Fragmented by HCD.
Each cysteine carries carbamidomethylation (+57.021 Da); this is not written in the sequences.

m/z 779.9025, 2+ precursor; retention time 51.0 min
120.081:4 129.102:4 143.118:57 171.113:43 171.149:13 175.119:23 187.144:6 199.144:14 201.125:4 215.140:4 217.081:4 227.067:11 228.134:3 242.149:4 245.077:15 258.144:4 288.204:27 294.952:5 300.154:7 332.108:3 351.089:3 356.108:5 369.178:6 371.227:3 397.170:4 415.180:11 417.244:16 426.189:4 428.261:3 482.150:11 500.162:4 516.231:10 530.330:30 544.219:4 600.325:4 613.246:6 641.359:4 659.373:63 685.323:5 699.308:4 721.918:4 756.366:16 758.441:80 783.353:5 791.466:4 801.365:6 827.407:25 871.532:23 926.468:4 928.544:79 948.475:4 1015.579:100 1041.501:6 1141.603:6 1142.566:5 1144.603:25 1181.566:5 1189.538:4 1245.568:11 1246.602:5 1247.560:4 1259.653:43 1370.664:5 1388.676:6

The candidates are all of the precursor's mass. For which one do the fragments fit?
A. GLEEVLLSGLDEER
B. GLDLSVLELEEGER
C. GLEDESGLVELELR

C.

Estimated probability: 99%
Assigned peaks: a2 (143.118); b2 (171.113); y1 (175.119); internal-ES (217.081); internal-ED-H2O (227.067); internal-ED (245.077); internal-SGL (258.144); y2 (288.204); b3 (300.154); internal-DES (332.108); b4-H2O (397.170); b4 (415.180); y3 (417.244); a5 (516.231); y4 (530.330); b5 (544.219); b6-H2O (613.246); y5-H2O (641.359); y5 (659.373); y6 (758.441); b8-H2O (783.353); b8 (801.365); y7 (871.532); y8 (928.544); y9 (1015.579); b11 (1142.566); y10 (1144.603); y11 (1259.653); y12-H2O (1370.664); y12 (1388.676)